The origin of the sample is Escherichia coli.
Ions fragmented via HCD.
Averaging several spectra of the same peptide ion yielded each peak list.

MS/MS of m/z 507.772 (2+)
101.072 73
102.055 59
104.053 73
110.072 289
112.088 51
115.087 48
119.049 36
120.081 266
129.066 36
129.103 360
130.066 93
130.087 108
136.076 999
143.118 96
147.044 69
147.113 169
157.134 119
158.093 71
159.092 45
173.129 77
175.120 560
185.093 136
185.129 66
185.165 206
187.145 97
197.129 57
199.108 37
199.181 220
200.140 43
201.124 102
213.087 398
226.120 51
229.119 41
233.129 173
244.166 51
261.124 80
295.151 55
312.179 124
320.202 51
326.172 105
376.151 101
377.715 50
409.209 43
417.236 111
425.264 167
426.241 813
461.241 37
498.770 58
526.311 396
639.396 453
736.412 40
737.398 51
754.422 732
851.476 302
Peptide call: YPDLTLHR
How sure: 99%
Calculated monoisotopic mass: 1013.5294 Da
Explained intensity: 71%
Taxon: Escherichia coli
Residues the ladder does not order: none
Identified fragments:
ion	m/z
imm Y	136.076
y7++	426.241
y6	754.422
y1	175.120
y5	639.396
int PD	213.087
y4	526.311
y7	851.476
imm H	110.072
a2	233.129
y3	425.264
int PD-CO	185.093
y2	312.179
y7-H2O++	417.236
int PDL	326.172
int DL-CO	201.124
b3	376.151
b2	261.124
y1-NH3	158.093
prec-H2O++	498.770
y2-NH3	295.151
y5++	320.202
imm R-NH3	112.088
y6-NH3	737.398
y6++	377.715
int DL	229.119
y6-H2O	736.412